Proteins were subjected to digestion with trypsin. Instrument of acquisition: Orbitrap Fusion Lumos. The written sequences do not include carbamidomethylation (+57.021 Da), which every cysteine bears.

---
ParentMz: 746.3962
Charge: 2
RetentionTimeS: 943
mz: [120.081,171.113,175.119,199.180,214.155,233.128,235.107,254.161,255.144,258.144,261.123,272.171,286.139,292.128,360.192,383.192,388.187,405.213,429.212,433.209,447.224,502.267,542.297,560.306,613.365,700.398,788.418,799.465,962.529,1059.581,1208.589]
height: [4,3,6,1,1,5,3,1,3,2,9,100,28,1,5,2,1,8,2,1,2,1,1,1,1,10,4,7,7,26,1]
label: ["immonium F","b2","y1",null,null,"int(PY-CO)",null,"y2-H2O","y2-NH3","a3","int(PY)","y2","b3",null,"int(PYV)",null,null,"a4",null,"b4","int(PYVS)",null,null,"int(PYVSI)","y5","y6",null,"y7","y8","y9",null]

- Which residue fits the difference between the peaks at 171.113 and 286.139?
  The distance between the peaks is 115.026, which fits the residue mass of aspartate (D), 115.027.

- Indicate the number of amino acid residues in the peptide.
  Number of residues: 13.

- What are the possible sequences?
  LGDFPYVSILDPR (prob. 99%)

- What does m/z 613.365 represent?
  The signal at m/z 613.365 corresponds to y5, namely the last 5 residues (ILDPR), charge 1+.

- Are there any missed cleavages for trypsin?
  No.

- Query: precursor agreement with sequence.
  The calculated value is m/z 746.3957, and the resulting error is +0.6 ppm.

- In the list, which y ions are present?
  y1, y2, y5, y6, y7, y8 and y9.